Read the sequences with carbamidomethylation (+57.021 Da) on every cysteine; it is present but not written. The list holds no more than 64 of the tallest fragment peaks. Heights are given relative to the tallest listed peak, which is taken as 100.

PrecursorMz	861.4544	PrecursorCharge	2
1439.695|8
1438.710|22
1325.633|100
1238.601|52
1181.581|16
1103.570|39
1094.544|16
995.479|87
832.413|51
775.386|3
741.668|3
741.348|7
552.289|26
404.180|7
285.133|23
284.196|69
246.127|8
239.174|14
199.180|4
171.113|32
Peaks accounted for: 775.386 (y_7+), 832.413 (y_8+ +G), 995.479 (y_9+ +Y), 1094.544 (y_10+ +V), 1181.581 (y_11+ +S), 1238.601 (y_12+ +G), 1325.633 (y_13+ +S), 1438.710 (y_14+ +I), 171.113 (b_2+ +VA), 284.196 (b_3+ +I)
Proposed sequence: VAIISGSVYGTAEEVAR - 0.70; else VAILSGSVYGTAEEVAR - 0.25
These differ only by I and L, which have the same mass.
Measured neutral mass: 1720.894 Da

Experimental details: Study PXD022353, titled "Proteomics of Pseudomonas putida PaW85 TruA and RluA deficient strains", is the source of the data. Organism: Pseudomonas putida KT2440. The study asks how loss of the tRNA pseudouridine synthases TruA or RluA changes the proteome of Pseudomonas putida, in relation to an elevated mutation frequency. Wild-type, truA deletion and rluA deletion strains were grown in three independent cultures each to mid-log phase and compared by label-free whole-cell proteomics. Recorded for this sample: strain: PaW85 (KT2440 isogenic); material: whole cells; genotype: wild type; medium: M9 glucose + casamino acids; time: mid-log phase. Digest: trypsin. For these measurements the instrument was LTQ Orbitrap XL.